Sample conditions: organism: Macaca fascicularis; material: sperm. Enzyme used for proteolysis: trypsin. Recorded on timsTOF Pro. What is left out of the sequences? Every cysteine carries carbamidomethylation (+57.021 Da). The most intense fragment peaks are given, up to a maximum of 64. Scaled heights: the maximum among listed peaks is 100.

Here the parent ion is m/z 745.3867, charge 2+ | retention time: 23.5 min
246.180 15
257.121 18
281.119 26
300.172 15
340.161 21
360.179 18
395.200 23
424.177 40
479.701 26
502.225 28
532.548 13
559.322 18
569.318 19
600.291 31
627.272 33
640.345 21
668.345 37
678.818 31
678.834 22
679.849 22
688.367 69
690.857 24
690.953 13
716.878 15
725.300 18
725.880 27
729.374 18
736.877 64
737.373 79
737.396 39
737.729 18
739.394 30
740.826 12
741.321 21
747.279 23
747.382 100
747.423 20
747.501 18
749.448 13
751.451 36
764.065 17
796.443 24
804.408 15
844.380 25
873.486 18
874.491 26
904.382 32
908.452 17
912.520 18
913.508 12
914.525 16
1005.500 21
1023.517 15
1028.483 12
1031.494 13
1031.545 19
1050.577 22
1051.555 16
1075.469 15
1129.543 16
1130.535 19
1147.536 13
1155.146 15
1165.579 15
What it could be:
- NPQTHYYAVAVVK | 98%
Formula: C69H104N18O19; Calculated mass: 1488.7725 Da; Mass error: -9.2 ppm; Share of listed intensity explained: 27%; Neutral mass: 1488.759 Da; Peptide ends: one end was not made by the enzyme
Peak assignments:
246.180 y2
340.161 b3
424.177 b4-17
479.701 b8-17^2
679.849 y12-17^2
688.367 y12^2
736.877 prec-17^2
737.373 prec-17^2 iso1
741.321 b6
749.448 y7
904.382 b7
912.520 y8